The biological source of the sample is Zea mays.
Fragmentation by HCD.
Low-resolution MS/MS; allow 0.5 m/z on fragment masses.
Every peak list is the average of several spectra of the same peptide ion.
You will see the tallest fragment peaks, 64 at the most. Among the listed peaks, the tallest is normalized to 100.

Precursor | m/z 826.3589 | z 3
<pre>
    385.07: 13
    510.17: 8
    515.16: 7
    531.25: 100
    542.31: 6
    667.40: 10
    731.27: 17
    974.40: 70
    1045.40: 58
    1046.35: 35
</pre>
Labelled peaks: {"y5": 531.25, "y7 +AE": 731.27, "y10 +GGE": 974.40, "y11 +A": 1045.40, "b13(2+)": 667.40, "y11+i": 1046.35}
Top candidate: ADGDAM(+15.99)DVDKPSN(+0.98)VAGGEAEPGTEK
Confidence in the match: low